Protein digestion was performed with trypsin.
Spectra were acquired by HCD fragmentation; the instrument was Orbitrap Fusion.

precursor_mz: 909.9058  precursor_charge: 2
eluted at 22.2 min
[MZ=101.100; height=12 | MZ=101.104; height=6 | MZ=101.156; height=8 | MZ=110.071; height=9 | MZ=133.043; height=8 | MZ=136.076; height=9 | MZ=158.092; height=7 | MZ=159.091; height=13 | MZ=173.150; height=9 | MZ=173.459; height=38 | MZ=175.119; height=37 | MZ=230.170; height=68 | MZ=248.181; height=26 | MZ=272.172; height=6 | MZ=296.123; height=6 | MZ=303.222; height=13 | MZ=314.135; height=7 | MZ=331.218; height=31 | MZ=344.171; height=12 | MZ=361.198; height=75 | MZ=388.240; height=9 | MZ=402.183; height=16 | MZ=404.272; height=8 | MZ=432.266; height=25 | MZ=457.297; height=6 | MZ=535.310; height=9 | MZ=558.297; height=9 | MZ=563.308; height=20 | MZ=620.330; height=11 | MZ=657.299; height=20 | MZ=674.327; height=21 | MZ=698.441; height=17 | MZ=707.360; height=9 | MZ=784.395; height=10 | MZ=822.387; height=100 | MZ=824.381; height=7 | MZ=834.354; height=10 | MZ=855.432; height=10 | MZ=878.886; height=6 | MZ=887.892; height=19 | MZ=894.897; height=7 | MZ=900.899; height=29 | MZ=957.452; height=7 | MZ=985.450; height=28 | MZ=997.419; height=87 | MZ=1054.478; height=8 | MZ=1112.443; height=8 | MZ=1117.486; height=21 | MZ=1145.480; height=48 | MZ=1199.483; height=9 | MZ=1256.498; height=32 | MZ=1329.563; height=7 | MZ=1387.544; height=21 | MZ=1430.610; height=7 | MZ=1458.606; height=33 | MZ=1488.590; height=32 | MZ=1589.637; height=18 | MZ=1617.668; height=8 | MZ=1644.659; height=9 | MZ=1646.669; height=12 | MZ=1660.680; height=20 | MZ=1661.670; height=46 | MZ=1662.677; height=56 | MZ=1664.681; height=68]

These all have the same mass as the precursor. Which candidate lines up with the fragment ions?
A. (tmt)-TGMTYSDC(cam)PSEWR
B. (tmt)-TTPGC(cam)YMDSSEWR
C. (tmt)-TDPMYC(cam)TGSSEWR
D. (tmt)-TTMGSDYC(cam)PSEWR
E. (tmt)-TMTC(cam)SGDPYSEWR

Pick D, (tmt)-TTMGSDYC(cam)PSEWR. Matches (b and y ions) = 14 for A, 9 for B, 11 for C, 20 for D and 9 for E.

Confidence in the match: high, 99%
Peak assignments: immonium C(cam) = 133.043; immonium Y = 136.076; y1-NH3+ = 158.092; immonium W = 159.091; y1+ = 175.119; whole tag = 230.170; internal-PSE-H2O = 296.123; a1+ = 303.222; internal-PSE = 314.135; b1+ = 331.218; y2-NH3+ = 344.171; y2+ = 361.198; a2+ = 404.272; b2+ = 432.266; a3+ = 535.310; b3+ = 563.308; b4+ = 620.330; y5-NH3+ = 657.299; y5+ = 674.327; b5+ = 707.360; b6+ = 822.387; y6+ = 834.354; parent-H2O++ = 900.899; a7+ = 957.452; b7+ = 985.450; y7+ = 997.419; y8+ = 1112.443; a8+ = 1117.486; b8+ = 1145.480; y9+ = 1199.483; y10+ = 1256.498; b10+ = 1329.563; y11+ = 1387.544; a11+ = 1430.610; b11+ = 1458.606; y12+ = 1488.590